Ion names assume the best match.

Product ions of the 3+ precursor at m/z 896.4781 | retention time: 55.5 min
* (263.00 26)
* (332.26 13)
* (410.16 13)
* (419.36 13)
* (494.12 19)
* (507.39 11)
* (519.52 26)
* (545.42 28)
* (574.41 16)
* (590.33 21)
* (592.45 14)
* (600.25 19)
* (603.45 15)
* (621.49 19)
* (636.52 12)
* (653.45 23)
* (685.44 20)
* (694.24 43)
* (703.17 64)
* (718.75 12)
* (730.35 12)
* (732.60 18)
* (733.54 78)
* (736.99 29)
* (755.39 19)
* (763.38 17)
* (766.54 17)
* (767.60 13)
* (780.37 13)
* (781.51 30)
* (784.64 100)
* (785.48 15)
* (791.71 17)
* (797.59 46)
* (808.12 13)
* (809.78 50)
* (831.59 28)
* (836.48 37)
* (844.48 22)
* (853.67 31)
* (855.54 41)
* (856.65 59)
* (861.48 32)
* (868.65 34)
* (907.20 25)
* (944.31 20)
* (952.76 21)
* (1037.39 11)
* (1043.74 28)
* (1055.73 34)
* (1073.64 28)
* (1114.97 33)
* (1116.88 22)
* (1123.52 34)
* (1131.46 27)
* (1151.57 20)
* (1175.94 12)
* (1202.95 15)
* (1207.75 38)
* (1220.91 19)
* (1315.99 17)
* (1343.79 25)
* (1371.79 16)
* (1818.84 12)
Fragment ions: 784.64 (y7) | 855.54 (y8) | 1055.73 (y10) | 603.45 (b3) | 831.59 (b5) | 1043.74 (b7) | 1371.79 (b11) | 736.99 (b12++) | 952.76 (b16++) | 1114.97 (b19++) | 766.54 (y7-H2O) | 685.44 (b4-NH3) | 808.12 (b13-H2O++) | 785.48 (y7 isotope)
Sequence: (+304.21)-ALNVEPDGTGLTC(+57.02)SLAPNILSQL - probable, 90%
Mass error: -1.1 ppm
Backbone bonds with an ion: 9 of 22
Source protein: Peroxiredoxin-5, mitochondrial (Prdx5, Q9R063)

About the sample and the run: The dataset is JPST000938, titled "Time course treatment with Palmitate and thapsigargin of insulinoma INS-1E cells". This sample is of Rattus rattus origin. Sample conditions: material: INS-1E insulinoma cells; strain: INS-1E. The proteins were cleaved with trypsin. Mass spectrometer LTQ Orbitrap Velos, fragmentation CID. Expect fragment mass errors of up to 0.5 m/z.